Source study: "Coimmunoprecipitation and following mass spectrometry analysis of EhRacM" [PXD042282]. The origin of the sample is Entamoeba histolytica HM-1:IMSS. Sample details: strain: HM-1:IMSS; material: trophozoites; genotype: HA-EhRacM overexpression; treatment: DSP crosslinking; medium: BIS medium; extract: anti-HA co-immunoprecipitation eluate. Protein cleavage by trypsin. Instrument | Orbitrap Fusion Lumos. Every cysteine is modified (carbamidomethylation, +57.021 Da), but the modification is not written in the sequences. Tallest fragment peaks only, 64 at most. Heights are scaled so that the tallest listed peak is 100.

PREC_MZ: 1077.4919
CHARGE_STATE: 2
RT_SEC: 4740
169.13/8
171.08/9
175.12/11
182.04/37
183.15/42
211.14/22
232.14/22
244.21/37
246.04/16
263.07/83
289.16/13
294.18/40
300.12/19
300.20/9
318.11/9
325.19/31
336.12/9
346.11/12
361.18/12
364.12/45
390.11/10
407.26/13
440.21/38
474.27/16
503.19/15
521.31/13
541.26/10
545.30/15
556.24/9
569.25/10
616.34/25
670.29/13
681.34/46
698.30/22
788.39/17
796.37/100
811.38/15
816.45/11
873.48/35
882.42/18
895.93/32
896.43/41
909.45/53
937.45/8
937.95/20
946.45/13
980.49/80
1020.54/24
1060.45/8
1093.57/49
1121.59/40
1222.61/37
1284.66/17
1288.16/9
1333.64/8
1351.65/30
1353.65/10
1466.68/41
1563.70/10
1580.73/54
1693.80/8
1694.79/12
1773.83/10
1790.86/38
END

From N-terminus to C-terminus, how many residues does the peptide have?
Its length is 18 residues.

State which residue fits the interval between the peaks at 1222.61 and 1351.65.
Observed 129.04, residue mass 129.04, matched to glutamate (E).

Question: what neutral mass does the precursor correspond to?
2152.969 Da, i.e. (m/z − 1.00728) × 2.

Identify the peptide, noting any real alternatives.
* DM(ox)TPLNDEELAIDCNLFK, 0.99

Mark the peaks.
{"y2 +FK": 294.18, "y3 +L": 407.26, "y4 +N": 521.31, "y5 +C": 681.34, "y6 +D": 796.37, "y7 +I": 909.45, "y8 +A": 980.49, "y9 +L": 1093.57, "y10 +E": 1222.61, "y11 +E": 1351.65, "y12 +D": 1466.68, "y13 +N": 1580.73, "y14 +L": 1693.80, "y15 +P": 1790.86, "y15^2": 895.93, "y16^2 +T": 946.45, "b2 +DM(ox)": 263.07, "b3 +T": 364.12, "y11-18": 1333.64, "y13-17": 1563.70, "y15-17": 1773.83, "y16-18^2": 937.45, "y16-17^2": 937.95, "b3-64": 300.12, "b3-18": 346.11, "b5-18": 556.24, "b6-18": 670.29, "a3": 336.12, "internal PL-28": 183.15, "internal PL": 211.14, "internal PLN": 325.19, "internal DCN": 390.11, "internal PLND": 440.21, "internal IDCN": 503.19, "internal PLNDE": 569.25, "internal PLNDEE": 698.30, "y15^2 13C": 896.43, "y14 13C": 1694.79}

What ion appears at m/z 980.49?
You are looking at y8 at m/z 980.49, which corresponds to the last 8 residues (AIDCNLFK), charge 1+.

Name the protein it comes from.
Vacuolar protein sorting 35, putative (EHI_041950, C4M4G0), residues 462 to 479.